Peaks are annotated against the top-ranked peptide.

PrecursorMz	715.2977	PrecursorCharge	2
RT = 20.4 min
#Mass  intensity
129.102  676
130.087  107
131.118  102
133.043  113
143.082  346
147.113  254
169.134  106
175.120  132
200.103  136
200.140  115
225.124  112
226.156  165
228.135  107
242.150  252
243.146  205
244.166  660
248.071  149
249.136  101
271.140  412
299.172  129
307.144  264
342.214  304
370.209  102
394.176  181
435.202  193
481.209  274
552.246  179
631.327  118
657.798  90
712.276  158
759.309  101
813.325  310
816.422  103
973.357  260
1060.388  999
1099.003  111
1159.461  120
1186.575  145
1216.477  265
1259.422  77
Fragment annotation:
147.113,y1 +K
307.144,y2 +C(+57.02)
394.176,y3 +S
481.209,y4 +S
552.246,y5 +A
712.276,y6 +C(+57.02)
813.325,y7 +T
973.357,y8 +C(+57.02)
1060.388,y9 +S
1159.461,y10 +V
1216.477,y11 +G
143.082,b2 +AA
271.140,b4 +AG
370.209,b5 +V
129.102,y1-H2O
130.087,y1-NH3
243.146,a4
342.214,a5
200.103,AAG internal
228.135,AGV internal
248.071,SC(+57.02) internal
299.172,AAGV internal
133.043,immonium C(cam)
Best hit: AAAGVSC(+57.02)TC(+57.02)ASSC(+57.02)K, probability 99%
Mods: carbamidomethylation on C7, carbamidomethylation on C9 and carbamidomethylation on C13
Calculated monoisotopic mass: 1428.5796 Da
Precursor error: +0.9 ppm
Backbone bonds with an ion: 12 of 13
Source protein: Metallothionein-1G (MT1G, P13640)
Species: Homo sapiens
Neutral mass: 1428.581 Da
Order not fixed by the main ion series: none

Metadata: Species: Homo sapiens. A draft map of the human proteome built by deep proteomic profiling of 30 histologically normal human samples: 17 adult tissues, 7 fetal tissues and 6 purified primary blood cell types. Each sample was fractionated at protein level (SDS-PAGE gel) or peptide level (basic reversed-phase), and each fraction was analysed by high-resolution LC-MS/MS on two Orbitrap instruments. Experimental condition: clinical group: histologically normal; time: fetal; material: liver; extract: basic reversed-phase peptide fractionation; method: basic reversed-phase fractionation, LTQ Orbitrap Elite; fraction: 08. Fragmentation type: HCD.